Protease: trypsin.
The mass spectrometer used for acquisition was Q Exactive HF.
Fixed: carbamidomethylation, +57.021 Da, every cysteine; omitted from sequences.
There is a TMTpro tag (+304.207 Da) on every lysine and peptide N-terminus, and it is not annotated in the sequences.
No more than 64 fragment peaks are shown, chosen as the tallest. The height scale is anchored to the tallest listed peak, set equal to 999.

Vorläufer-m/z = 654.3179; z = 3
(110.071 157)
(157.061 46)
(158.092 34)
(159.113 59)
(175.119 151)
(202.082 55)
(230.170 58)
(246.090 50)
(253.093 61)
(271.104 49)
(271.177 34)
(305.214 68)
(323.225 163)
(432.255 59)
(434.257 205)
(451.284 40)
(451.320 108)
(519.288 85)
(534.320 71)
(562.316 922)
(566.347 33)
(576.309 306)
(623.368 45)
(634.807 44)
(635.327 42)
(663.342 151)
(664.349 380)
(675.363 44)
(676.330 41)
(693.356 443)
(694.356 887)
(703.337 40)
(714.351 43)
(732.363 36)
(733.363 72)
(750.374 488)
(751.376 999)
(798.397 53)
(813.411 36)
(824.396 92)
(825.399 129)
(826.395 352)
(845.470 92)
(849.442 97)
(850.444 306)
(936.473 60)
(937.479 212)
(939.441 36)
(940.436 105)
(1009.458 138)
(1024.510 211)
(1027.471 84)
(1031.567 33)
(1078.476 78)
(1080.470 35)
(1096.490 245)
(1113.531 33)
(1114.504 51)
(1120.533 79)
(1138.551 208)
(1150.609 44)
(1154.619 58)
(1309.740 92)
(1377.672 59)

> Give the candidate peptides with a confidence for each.
EQMMNSSVSSGSGSLR
Assignment confidence: very strong, 99%

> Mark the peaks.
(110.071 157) unassigned
(157.061 46) unassigned
(158.092 34) y1-NH3
(159.113 59) unassigned
(175.119 151) y1
(202.082 55) internal GSG
(230.170 58) unassigned
(246.090 50) unassigned
(253.093 61) unassigned
(271.104 49) unassigned
(271.177 34) y2-NH3
(305.214 68) intact tag
(323.225 163) unassigned
(432.255 59) y4
(434.257 205) b1
(451.284 40) unassigned
(451.320 108) unassigned
(519.288 85) y5
(534.320 71) a2
(562.316 922) b2
(566.347 33) unassigned
(576.309 306) y6
(623.368 45) unassigned
(634.807 44) unassigned
(635.327 42) unassigned
(663.342 151) y7
(664.349 380) unassigned
(675.363 44) unassigned
(676.330 41) b3-NH3
(693.356 443) b3
(694.356 887) unassigned
(703.337 40) unassigned
(714.351 43) unassigned
(732.363 36) y8-H2O
(733.363 72) unassigned
(750.374 488) y8
(751.376 999) unassigned
(798.397 53) unassigned
(813.411 36) unassigned
(824.396 92) b4
(825.399 129) unassigned
(826.395 352) unassigned
(845.470 92) unassigned
(849.442 97) y9
(850.444 306) unassigned
(936.473 60) y10
(937.479 212) unassigned
(939.441 36) unassigned
(940.436 105) unassigned
(1009.458 138) unassigned
(1024.510 211) unassigned
(1027.471 84) unassigned
(1031.567 33) unassigned
(1078.476 78) unassigned
(1080.470 35) unassigned
(1096.490 245) unassigned
(1113.531 33) unassigned
(1114.504 51) unassigned
(1120.533 79) unassigned
(1138.551 208) unassigned
(1150.609 44) unassigned
(1154.619 58) unassigned
(1309.740 92) unassigned
(1377.672 59) unassigned

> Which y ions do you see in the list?
y1, y4, y5, y6, y7, y8, y9 and y10.

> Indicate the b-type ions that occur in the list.
b1, b2, b3 and b4.